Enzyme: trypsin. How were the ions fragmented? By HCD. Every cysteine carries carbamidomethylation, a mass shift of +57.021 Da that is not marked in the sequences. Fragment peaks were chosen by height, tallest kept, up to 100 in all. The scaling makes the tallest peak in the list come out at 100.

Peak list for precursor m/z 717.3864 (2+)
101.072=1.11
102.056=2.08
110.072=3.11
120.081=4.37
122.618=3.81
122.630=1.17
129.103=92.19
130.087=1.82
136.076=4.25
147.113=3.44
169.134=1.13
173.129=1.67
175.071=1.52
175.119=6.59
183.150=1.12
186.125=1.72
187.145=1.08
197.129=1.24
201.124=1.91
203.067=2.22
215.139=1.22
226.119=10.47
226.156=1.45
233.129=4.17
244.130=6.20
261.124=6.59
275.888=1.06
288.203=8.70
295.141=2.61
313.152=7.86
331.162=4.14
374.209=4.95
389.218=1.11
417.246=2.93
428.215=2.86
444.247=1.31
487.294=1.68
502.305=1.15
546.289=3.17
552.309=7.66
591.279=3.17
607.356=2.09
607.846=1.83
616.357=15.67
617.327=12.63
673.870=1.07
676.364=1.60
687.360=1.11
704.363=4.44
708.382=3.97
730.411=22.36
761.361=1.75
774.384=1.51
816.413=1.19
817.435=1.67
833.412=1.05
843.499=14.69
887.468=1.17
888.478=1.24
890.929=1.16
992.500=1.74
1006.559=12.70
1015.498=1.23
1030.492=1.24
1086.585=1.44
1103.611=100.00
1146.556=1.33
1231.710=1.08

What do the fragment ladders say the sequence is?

With a charge of 2+, the precursor at m/z 717.3864 amounts to 1432.758 Da as a neutral molecule.

From a start of water plus a proton (19.018), the y ions read from the C-terminal end:
y1 175.119: +156.101 = R
y2 288.203: +113.084 = L/I
y3 417.246: +129.043 = E
y4 546.289: +129.043 = E
y5 617.327: +71.038 = A
y6 730.411: +113.084 = L/I
y7 843.499: +113.088 = L/I
y8 1006.559: +163.060 = Y
y9 1103.611: +97.052 = P
y10 1231.710: +128.099 = K
Mass difference, last y ion to MH+: 202.06 = possibly D + S (order not shown)

Starting from a proton (1.007), the b series reads from the N-terminus:
b2 203.067: +202.060 = possibly A + M, or D + S (order not shown)
b3 331.162: +128.095 = K
b4 428.215: +97.053 = P
b5 591.279: +163.064 = Y
b6 704.363: +113.084 = L/I
b8 888.478: +184.115 = possibly A + L/I (order not shown)

The steps fix [202.060]KPYLLAEELR, where a mass stands for residues that they leave open. Each L may be isoleucine.

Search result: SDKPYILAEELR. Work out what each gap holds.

202.060 Da is SD, whose residues add up to 202.059.
Calculated mass 1432.756 Da; observed 1432.758 Da.

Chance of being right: 99%
Fragment annotation: 102.056 imm(E); 136.076 imm(Y); 175.071 a2; 175.119 y1; 203.067 b2; 226.156 int KP; 233.129 int PY-CO; 244.130 int DK; 261.124 int PY; 288.203 y2; 313.152 b3-H2O; 331.162 b3; 374.209 int PYI; 389.218 int KPY; 417.246 y3; 428.215 b4; 487.294 int PYIL; 502.305 int KPYI; 546.289 y4; 552.309 y9++; 591.279 b5; 607.356 y10-H2O++; 607.846 y10-NH3++; 616.357 y10++; 617.327 y5; 673.870 y11++; 676.364 a6; 704.363 b6; 708.382 precursor-H2O++; 730.411 y6; 843.499 y7; 888.478 b8; 1006.559 y8; 1086.585 y9-NH3; 1103.611 y9; 1231.710 y10